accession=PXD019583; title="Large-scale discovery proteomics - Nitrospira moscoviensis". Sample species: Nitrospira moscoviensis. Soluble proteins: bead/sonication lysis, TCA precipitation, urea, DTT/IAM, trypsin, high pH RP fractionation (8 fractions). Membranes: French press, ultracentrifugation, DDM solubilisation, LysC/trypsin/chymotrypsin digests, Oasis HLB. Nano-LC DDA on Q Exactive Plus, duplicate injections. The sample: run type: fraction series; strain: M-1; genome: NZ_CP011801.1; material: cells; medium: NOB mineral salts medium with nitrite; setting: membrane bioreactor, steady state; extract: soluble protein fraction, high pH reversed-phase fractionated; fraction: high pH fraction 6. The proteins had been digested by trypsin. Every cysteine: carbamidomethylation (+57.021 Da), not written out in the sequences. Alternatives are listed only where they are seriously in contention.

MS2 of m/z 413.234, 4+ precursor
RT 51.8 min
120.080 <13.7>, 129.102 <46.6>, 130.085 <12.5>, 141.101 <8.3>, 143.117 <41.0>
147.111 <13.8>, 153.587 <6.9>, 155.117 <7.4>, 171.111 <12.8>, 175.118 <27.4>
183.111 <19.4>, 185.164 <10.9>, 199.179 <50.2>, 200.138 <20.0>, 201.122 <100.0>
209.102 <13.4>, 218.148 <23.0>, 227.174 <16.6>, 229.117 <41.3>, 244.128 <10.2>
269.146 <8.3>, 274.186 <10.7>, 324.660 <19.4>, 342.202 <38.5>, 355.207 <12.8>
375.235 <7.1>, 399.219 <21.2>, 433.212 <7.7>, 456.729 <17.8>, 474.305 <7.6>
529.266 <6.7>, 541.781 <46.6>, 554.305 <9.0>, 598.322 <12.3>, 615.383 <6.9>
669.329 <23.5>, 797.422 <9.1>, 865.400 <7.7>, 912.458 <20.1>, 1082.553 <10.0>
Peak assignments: 129.102 is y1-H2O | 130.085 is y1-NH3 | 143.117 is LG-CO internal | 147.111 is y1 | 171.111 is LG internal | 199.179 is a2 | 200.138 is y2-H2O | 201.122 is y2-NH3 | 209.102 is AH internal | 218.148 is y2 | 227.174 is b2 | 229.117 is LD internal | 244.128 is DK internal | 269.146 is y5-NH3^2 | 342.202 is b3 | 355.207 is y3 | 399.219 is y7^2 | 456.729 is y8^2 | 541.781 is y10^2 | 554.305 is y5 | 598.322 is y11^2 | 669.329 is y6 | 797.422 is y7 | 912.458 is y8 | 1082.553 is y10
Proposed peptide: ILDLLGIDKDQAHAK
How sure: 0.99
Close rivals: none in contention
Chemical formula: C73H124N20O23 | Calculated mass: 1648.9148 Da | Share of listed intensity explained: 79% | Cleavages seen: 11 of 14 | Protein: Aspartate--tRNA(Asp/Asn) ligase (aspS, A0A0K2GA72) | Residues: 499-513 | Observed mass: 1648.907 Da | Order not fixed by the main ion series: G6-I7, Q11-A12